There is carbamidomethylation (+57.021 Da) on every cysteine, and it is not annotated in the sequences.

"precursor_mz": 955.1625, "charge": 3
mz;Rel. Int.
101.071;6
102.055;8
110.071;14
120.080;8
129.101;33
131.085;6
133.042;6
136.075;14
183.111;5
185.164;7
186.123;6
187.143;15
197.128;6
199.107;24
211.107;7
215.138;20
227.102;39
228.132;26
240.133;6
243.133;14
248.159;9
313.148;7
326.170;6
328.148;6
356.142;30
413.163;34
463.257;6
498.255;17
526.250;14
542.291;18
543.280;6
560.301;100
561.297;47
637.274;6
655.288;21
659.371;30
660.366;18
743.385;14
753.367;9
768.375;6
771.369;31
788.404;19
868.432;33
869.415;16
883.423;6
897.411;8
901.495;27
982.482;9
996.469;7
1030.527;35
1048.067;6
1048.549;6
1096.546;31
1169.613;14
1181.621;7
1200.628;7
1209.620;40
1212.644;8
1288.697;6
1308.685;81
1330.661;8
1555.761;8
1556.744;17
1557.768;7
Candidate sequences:
1. LNVGYSHPVEIVPEEGIEIEVPSQTK - 99%
Mods: none | Elemental formula: C128H203N31O43 | Monoisotopic mass: 2862.4651 Da | Share of listed intensity explained: 74% | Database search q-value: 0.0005 | Protein match: Large ribosomal subunit protein uL6 (rplF, P46898) | Taxon: Bacillus subtilis | Specificity: one end was not made by the enzyme | Residues whose order the peaks leave open: L1-N2, V3-H7, V9-E10, P13-E15, G16-I17, S23-Q24, T25-K26
Assigned peaks:
m/z 101.071: immonium Q
m/z 102.055: immonium E
m/z 110.071: immonium H
m/z 129.101: y1-H2O
m/z 136.075: immonium Y
m/z 197.128: internal PV
m/z 199.107: internal PE-CO
m/z 211.107: b2-NH3
m/z 215.138: internal EI-CO
m/z 227.102: internal PE
m/z 228.132: b2
m/z 243.133: internal EI
m/z 248.159: y2
m/z 313.148: internal PSQ
m/z 326.170: internal PVE
m/z 356.142: internal PEE
m/z 413.163: internal PEEG
m/z 463.257: y4
m/z 526.250: internal PEEGI
m/z 542.291: y5-H2O
m/z 543.280: y5-NH3
m/z 560.301: y5
m/z 655.288: internal PEEGIE
m/z 659.371: y6
m/z 753.367: b7-H2O
m/z 771.369: b7
m/z 788.404: y7
m/z 868.432: b8
m/z 901.495: y8
m/z 1030.527: y9
m/z 1096.546: b10
m/z 1181.621: a11
m/z 1200.628: y11
m/z 1209.620: b11
m/z 1308.685: b12
m/z 1555.761: y14

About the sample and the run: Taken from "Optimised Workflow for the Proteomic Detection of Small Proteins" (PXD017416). Taxon: Bacillus subtilis subsp. subtilis str. 168. Sample details: strain: 168 trp+; material: cells (intracellular proteins); extract: Lys-C digest; method: Q Exactive, HCD. Ion dissociation was performed by HCD.